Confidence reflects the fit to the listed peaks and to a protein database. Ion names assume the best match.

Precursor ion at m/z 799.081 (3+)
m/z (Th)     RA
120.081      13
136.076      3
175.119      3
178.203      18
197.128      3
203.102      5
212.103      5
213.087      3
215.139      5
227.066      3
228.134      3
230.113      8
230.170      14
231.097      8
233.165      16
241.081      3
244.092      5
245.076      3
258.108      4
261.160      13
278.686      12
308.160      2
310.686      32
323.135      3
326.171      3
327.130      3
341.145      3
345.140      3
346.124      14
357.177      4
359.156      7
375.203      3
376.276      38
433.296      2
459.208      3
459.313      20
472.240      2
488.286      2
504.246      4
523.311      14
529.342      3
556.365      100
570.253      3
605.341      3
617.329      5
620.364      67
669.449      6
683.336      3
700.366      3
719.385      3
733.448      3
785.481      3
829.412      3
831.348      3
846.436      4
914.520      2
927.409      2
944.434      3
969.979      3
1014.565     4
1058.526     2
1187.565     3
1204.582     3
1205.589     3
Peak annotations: Imm-F (120.08), internal IT-18 (197.13), internal ET-28 (203.10), internal TQ-18 (212.10), internal ET-18 (213.09), internal IT (215.14), internal ED-18 (227.07), internal LN (228.13), internal TQ (230.11), cleaved tag (230.17), internal ET (231.10), a2 (233.17), internal NE (244.09), internal ED (245.08), internal QE (258.11), b2 (261.16), y3-64^2+ (278.69), y3^2+ (310.69), internal DIP (326.17), internal NET-18 (327.13), internal ETQ-18 (341.15), internal NET (345.14), internal TED (346.12), internal LNE (357.18), internal ETQ (359.16), internal FLN (375.20), y1 (376.28), internal ITED (459.21), y2-64 (459.31), internal TQEI (472.24), b4 (488.29), internal FLNE (504.25), y2 (523.31), y3-64 (556.37), b5 (617.33), y3 (620.36), y4-64 (669.45), b6-18 (700.37), y4 (733.45), b7-17 (829.41), b7 (846.44), y7-64 (1014.57), b10-17 (1187.57), b10 (1204.58), b10 M+1 (1205.59)
Interpretation: LFLNETQTQEITEDIPM[+15.9949]K[+229.1629] (prob. 99%)
Formula: C102[13C]4H172N23[15N]O36S | Calculated monoisotopic mass: 2394.2191 Da | Share of listed intensity explained: 88% | Backbone bonds with an ion: 9 of 17 | From protein: Isoleucine--tRNA ligase, cytoplasmic (Iars1, Q8BU30) | Residues: 1227-1244 | Organism: Mus musculus | Measured neutral mass: 2394.221 Da

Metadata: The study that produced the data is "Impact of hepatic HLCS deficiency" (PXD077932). Sample origin: Mus musculus. Experimental condition: run type: fraction series; material: liver; genotype: Hlcs floxed; time: 24 h fasted; tmt mix: eGFP-injected control and iCre-injected Hlcs liver knockout; fraction: 18. The peptides result from digestion with trypsin. The peptide ions were fragmented by HCD; the mass spectrometer was Orbitrap Fusion Lumos.